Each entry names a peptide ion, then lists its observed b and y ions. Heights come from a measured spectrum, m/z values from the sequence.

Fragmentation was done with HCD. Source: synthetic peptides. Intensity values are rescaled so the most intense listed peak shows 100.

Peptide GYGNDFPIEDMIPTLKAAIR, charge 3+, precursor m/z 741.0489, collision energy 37
869.557  100% "y8"
175.119  14% "y1"
1357.751  11% "y12"
982.641  10% "y9"
221.092  9% "b2"
435.282  9% "y8(2+)"
1113.681  8% "y10"
430.277  7% "y4"
784.447  7% "y14(2+)"
1228.708  7% "y11"
507.183  5% "b5"
558.372  5% "y5"
772.504  5% "y7"
278.114  4% "b3"
671.456  3% "y6"
679.379  3% "y12(2+)"
1470.835  3% "y13"
1567.888  3% "y14"
359.240  2% "y3"
614.858  2% "y11(2+)"
735.921  2% "y13(2+)"
857.982  2% "y15(2+)"

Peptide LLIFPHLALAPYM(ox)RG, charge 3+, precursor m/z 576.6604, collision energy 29
621.327  100% "y11(2+)"
227.175  61% "b2"
751.403  60% "y13(2+)"
639.292  51% "y5"
572.800  32% "y10(2+)"
694.861  30% "y12(2+)"
894.450  29% "y8"
320.150  28% "y5(2+)"
710.329  22% "y6"
807.945  19% "y14(2+)"
1007.534  16% "y9"
823.413  15% "y7"
905.561  6% "b8"
1241.646  6% "y11"
340.259  5% "b3"
542.239  5% "y4"
1144.593  5% "y10"
355.668  4% "y6(2+)"
1018.645  4% "b9"
453.284  3% "b8(2+)"
721.440  3% "b6"
1089.682  3% "b10"
361.223  2% "b6(2+)"
379.176  2% "y3"
232.140  1% "y2"

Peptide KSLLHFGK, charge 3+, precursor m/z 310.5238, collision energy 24
401.235  100% "y7(2+)"
601.346  78% "y5"
351.203  64% "y3"
488.262  51% "y4"
204.134  24% "y2"
357.719  23% "y6(2+)"
301.176  20% "y5(2+)"
244.634  17% "y4(2+)"
147.113  15% "y1"
392.229  13% "b7(2+)"
442.302  8% "b4"
579.361  5% "b5"
290.184  4% "b5(2+)"
329.218  4% "b3"
714.430  4% "y6"
176.105  2% "y3(2+)"
363.719  1% "b6(2+)"

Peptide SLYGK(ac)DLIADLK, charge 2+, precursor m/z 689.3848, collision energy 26
589.327  100% "y10(2+)"
1014.583  58% "y9"
1177.646  42% "y10"
787.456  27% "y7"
201.123  25% "b2"
446.261  19% "y4"
260.197  15% "y2"
957.562  12% "y8"
559.345  10% "y5"
375.224  9% "y3"
364.187  8% "b3"
672.429  8% "y6"
147.113  5% "y1"
479.284  5% "y8(2+)"
645.869  4% "y11(2+)"
507.795  3% "y9(2+)"
591.314  3% "b5"
819.425  3% "b7"
421.208  2% "b4"
706.341  2% "b6"
932.509  2% "b8"
1003.546  2% "b9"
1118.573  2% "b10"

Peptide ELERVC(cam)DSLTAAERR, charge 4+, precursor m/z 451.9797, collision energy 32
452.254  100% "y8(2+)"
521.595  82% "y13(3+)"
509.767  62% "y9(2+)"
352.196  50% "y6(2+)"
478.581  50% "y12(3+)"
589.783  40% "y10(2+)"
408.738  35% "y7(2+)"
175.119  20% "y1"
166.114  17% "y2(2+)"
559.290  16% "y14(3+)"
331.220  14% "y2"
301.672  11% "y5(2+)"
639.317  11% "y11(2+)"
703.385  7% "y6"
602.337  6% "y5"
266.154  3% "y4(2+)"
243.134  2% "b2"